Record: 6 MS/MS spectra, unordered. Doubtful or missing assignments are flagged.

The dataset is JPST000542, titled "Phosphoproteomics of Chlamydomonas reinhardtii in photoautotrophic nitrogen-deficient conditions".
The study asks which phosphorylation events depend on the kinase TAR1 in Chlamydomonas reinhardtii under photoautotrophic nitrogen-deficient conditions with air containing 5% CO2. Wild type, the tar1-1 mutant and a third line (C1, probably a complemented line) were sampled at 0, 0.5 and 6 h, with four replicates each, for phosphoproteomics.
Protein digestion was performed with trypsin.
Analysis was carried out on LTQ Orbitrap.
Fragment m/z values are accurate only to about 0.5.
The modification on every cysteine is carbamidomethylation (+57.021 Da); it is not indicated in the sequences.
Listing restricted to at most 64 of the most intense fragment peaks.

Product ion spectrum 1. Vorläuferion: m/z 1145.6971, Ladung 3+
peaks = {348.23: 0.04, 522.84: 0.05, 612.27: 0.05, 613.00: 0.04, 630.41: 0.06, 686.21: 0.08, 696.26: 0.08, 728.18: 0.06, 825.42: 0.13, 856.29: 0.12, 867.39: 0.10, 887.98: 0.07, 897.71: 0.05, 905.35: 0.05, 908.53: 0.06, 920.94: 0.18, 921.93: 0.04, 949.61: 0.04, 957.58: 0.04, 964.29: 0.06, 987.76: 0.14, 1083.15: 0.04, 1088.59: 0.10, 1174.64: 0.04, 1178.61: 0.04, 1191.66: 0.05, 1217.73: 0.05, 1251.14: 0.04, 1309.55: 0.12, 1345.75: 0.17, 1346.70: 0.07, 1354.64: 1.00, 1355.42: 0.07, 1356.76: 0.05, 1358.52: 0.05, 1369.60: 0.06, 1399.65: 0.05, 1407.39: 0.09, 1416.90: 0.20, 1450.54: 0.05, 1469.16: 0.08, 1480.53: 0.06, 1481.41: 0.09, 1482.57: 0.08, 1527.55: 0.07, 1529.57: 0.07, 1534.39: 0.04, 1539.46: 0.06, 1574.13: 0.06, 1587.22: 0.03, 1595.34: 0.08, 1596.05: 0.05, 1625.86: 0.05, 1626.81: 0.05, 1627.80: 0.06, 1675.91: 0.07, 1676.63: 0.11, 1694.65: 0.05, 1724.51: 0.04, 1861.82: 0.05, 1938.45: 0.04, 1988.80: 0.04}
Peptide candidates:
* M[Oxidation]GT[Phospho]NDLPETT[Phospho]DDEEGDDDDDDDEDEEEAK | tentative, 45%
* M[Oxidation]GT[Phospho]NDLPET[Phospho]TDDEEGDDDDDDDEDEEEAK | tentative, 40%
* anything else | doubtful, 15%
Positional isomers that this scan does not fully resolve.
Fragment matches for the first candidate: 630.41 b6-H3PO4 | 728.18 b6 | 825.42 b7 | 856.29 y15++ or b8-H3PO4 | 920.94 y16++ | 964.29 y8 | 1309.55 y11 or b23-H3PO4++ | 1345.75 y23-H2O++ or y23-NH3++ | 1354.64 y23++ | 1358.52 b23++ | 1407.39 y12-NH3 or b24-H2O++ | 1480.53 b25++ | 1539.46 y13 | 1595.34 b13 | 1724.51 b14

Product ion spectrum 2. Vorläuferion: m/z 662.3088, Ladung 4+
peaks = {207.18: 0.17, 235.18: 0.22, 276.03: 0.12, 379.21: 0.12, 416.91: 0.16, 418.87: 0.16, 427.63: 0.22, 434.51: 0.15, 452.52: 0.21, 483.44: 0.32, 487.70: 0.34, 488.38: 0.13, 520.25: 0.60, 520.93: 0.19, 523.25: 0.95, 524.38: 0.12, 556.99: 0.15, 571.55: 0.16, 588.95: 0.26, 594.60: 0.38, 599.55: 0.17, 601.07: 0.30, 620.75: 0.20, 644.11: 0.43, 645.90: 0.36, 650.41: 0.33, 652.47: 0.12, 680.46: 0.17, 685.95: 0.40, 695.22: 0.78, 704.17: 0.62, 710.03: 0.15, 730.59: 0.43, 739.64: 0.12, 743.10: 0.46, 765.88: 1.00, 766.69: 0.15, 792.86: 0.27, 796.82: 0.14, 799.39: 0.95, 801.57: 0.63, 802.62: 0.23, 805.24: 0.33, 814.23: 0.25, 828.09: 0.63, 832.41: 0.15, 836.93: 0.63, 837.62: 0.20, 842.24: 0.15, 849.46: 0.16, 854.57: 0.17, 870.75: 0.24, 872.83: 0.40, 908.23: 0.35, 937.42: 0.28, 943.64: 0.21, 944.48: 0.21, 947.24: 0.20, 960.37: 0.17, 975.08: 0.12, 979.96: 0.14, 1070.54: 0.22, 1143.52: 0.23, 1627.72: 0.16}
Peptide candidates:
* SFADVVAAAAAAAAAAT[Phospho]GDRTSNSGAGSK | tentative, 50%
* SFADVVAAAAAAAAAATGDRTS[Phospho]NSGAGSK | doubtful, 20%
* SFADVVAAAAAAAAAATGDRTSNS[Phospho]GAGSK | doubtful, 10%
* SFADVVAAAAAAAAAATGDRT[Phospho]SNSGAGSK | doubtful, 10%
Positional isomers that this scan does not fully resolve.
Fragment matches for the first candidate: 207.18 a2 | 235.18 b2 | 416.91 b9++ | 487.70 y15+++ or b11++ | 520.25 b5 | 594.60 b14++ | 645.90 y14-H3PO4++ | 695.22 y14++ | 710.03 y24+++ or y25-H3PO4+++ | 730.59 y15++ | 743.10 y25+++ | 765.88 y16++ | 801.57 y17++ | 832.41 b9 | 836.93 y18++ | 842.24 b19++ | 872.83 y19++ | 908.23 y20++ | 943.64 y21++

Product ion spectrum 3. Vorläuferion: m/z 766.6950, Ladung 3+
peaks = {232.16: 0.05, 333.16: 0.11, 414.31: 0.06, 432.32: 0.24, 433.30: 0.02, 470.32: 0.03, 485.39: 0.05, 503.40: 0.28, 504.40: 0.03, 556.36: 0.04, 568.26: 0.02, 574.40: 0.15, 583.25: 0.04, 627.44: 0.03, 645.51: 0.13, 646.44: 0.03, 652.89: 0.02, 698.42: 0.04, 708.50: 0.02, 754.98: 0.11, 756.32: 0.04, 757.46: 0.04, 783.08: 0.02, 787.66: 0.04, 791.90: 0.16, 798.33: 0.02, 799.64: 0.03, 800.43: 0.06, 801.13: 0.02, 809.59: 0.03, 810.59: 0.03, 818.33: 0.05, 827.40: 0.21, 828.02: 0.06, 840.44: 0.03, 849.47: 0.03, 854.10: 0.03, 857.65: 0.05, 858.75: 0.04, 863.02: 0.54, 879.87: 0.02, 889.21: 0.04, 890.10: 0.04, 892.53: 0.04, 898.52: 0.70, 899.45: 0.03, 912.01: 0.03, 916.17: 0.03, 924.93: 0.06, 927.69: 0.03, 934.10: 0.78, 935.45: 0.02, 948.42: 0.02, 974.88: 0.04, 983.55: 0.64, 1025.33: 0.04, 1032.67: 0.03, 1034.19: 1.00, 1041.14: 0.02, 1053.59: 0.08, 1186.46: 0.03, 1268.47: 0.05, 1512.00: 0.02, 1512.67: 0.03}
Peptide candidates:
* S[Phospho]NSGAALGSDTGAVTAAAAAAAVTGR | tentative, 50%
* SNS[Phospho]GAALGSDTGAVTAAAAAAAVTGR | doubtful, 20%
* SNSGAALGS[Phospho]DTGAVTAAAAAAAVTGR | doubtful, 10%
* SNSGAALGSDT[Phospho]GAVTAAAAAAAVTGR | doubtful, 5%
* anything else | doubtful, 15%
Positional isomers that this scan does not fully resolve.
Fragment matches for the first candidate: 232.16 y2 | 333.16 y3 | 414.31 y4-H2O | 432.32 y4 | 433.30 y4 isotope | 470.32 b6-H3PO4 | 485.39 y5-H2O | 503.40 y5 | 504.40 y5 isotope | 568.26 b6 | 574.40 y6 | 583.25 b7-H3PO4 | 627.44 y7-H2O | 645.51 y7 | 646.44 y7 isotope | 698.42 y8-H2O | 787.66 y9 | 791.90 b18++ | 809.59 y19++ | 827.40 b19++ | 840.44 y10-H2O | 849.47 b21-H3PO4++ | 863.02 b20++ | 898.52 b21++ | 934.10 b22++ | 983.55 b23++ | 1034.19 b24++ | 1053.59 b25-H2O++ | 1268.47 b14

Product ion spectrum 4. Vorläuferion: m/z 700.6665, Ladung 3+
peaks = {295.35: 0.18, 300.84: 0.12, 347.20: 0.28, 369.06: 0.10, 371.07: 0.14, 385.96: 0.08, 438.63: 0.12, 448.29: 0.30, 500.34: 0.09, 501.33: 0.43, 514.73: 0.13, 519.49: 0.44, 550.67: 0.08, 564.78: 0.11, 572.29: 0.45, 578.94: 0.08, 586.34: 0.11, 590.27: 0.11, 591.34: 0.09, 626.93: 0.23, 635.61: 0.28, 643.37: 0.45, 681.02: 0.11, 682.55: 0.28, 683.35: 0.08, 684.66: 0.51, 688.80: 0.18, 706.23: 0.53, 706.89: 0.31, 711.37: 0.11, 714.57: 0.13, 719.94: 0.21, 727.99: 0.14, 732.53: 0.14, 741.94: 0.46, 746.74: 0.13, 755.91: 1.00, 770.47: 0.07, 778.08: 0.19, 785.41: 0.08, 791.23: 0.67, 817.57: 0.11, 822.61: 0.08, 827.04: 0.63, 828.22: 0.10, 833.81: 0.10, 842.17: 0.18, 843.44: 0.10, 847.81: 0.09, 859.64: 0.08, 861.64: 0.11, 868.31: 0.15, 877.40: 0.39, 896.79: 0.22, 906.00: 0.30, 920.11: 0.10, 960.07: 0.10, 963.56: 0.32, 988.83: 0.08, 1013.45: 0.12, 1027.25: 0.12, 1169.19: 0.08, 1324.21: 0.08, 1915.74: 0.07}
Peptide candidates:
* SRS[Phospho]FADVVAAAAAAAAAATGDR | tentative, 50%
* S[Phospho]RSFADVVAAAAAAAAAATGDR | tentative, 50%
Positional isomers that this scan does not fully resolve.
Fragment matches for the first candidate: 347.20 y3 | 448.29 y4 | 501.33 y5-H2O | 519.49 y5 | 564.78 b12-H3PO4++ | 572.29 y6-H2O | 590.27 y6 | 643.37 y7-H2O | 684.66 b14++ | 706.89 b16-H3PO4++ | 711.37 b15-H2O++ | 732.53 y8 | 755.91 b16++ | 778.08 b18-H3PO4++ | 785.41 y9-H2O | 791.23 b17++ | 827.04 b18++ | 843.44 b7 | 877.40 b19++ | 906.00 b20++ | 920.11 y20-H2O++ | 963.56 b21++ | 1013.45 b9

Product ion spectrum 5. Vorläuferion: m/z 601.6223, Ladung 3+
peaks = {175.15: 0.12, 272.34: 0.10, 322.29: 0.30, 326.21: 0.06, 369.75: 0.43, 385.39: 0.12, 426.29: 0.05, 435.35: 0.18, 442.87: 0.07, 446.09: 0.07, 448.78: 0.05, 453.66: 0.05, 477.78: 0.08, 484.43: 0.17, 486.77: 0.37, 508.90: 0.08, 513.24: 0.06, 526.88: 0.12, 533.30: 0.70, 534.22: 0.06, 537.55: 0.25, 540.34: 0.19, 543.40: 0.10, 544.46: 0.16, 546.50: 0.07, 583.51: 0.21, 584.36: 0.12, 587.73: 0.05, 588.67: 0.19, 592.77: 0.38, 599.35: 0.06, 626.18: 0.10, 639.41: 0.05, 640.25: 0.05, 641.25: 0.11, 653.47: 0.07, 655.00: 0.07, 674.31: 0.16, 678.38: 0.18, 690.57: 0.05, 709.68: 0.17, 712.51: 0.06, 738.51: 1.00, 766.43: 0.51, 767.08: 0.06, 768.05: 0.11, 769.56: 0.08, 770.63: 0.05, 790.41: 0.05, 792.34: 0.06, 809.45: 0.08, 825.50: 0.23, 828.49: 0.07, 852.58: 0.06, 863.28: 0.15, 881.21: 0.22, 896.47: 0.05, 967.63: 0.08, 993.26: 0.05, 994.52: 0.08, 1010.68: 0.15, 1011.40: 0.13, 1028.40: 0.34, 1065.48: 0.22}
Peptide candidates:
* AS[Phospho]ASGAAGAAGAAAPGGAALPR | tentative, 50%
* ASAS[Phospho]GAAGAAGAAAPGGAALPR | tentative, 50%
Positional isomers that this scan does not fully resolve.
Fragment matches for the first candidate: 175.15 y1 | 272.34 y2 | 369.75 y8++ | 385.39 y3 | 448.78 b13-H3PO4++ | 484.43 b14-H3PO4++ | 533.30 b14++ | 540.34 y13++ | 626.18 b9-H3PO4 | 641.25 y7 | 674.31 b18++ | 709.68 b19++ | 738.51 y8 | 766.43 b20++ | 809.45 y9 | 825.50 b12-H3PO4 | 896.47 b13-H3PO4 | 967.63 b14-H3PO4 | 994.52 b13 | 1065.48 b14

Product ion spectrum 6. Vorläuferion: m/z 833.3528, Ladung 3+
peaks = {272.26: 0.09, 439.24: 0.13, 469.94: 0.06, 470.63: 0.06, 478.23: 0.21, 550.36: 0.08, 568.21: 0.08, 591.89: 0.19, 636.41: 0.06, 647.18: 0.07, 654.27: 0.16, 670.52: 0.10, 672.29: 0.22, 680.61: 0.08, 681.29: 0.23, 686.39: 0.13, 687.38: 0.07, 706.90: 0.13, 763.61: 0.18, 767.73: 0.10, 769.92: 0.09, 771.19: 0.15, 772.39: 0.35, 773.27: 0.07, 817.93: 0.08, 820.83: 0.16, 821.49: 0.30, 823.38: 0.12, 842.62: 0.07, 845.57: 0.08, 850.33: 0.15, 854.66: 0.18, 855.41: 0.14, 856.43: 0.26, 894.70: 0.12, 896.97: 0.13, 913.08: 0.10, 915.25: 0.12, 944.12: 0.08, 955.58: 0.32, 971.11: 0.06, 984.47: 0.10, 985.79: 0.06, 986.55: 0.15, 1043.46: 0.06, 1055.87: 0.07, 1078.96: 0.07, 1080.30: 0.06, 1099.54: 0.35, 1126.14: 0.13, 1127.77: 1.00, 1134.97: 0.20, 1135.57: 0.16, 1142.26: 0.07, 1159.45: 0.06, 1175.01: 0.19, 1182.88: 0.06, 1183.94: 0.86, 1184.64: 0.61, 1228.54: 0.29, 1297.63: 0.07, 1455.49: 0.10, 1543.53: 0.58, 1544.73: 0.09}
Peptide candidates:
* KIEEDALGVGS[Phospho]GGGGGGDDEEEDLL | fairly confident, 90%
Chemical formula: C98H157N26O48P
Fragment matches: 478.23 b9++ | 647.18 b13++ | 686.39 b6 | 687.38 b6 isotope | 769.92 b18-H3PO4++ | 856.43 b8 | 955.58 b9 | 984.47 a10 | 1127.77 b23++ | 1134.97 b24-H3PO4++ | 1175.01 b24-H2O++ | 1183.94 b24++ | 1543.53 y16